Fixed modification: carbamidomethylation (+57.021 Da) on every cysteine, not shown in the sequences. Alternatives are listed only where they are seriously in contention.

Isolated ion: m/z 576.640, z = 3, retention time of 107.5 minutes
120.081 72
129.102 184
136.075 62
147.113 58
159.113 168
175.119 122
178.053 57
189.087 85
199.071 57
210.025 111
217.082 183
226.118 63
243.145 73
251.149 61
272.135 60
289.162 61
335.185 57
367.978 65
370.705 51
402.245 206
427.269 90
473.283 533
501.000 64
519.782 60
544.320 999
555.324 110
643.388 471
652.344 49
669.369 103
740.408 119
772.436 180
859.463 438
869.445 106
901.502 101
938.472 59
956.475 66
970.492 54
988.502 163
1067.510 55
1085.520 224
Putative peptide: NKALQNAESEVAALNR [0.95]
Molecular formula: C71H122N24O26 | Theoretical neutral mass: 1726.8962 Da | Share of listed intensity explained: 82% | Bond coverage: 13 of 15 | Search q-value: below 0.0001
Labelled peaks:
m/z 175.119: y1
m/z 289.162: y2
m/z 402.245: y3
m/z 473.283: y4
m/z 544.320: y5
m/z 643.388: y6
m/z 772.436: y7
m/z 859.463: y8
m/z 988.502: y9
m/z 243.145: b2
m/z 427.269: b4
m/z 555.324: b5
m/z 669.369: b6
m/z 335.185: b6++
m/z 740.408: b7
m/z 370.705: b7++
m/z 869.445: b8
m/z 956.475: b9
m/z 1085.520: b10
m/z 272.135: y2-NH3
m/z 970.492: y9-H2O
m/z 226.118: b2-NH3
m/z 652.344: b6-NH3
m/z 938.472: b9-H2O
m/z 1067.510: b10-H2O
m/z 189.087: int(ES-CO)
m/z 199.071: int(ES-H2O)
m/z 217.082: int(ES)

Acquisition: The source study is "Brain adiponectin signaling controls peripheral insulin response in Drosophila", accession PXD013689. Sample from Drosophila melanogaster. Sample conditions: material: whole larvae lysate; extract: anti-Myc immunoprecipitation. The proteins were cleaved with trypsin. Data acquired on Q Exactive.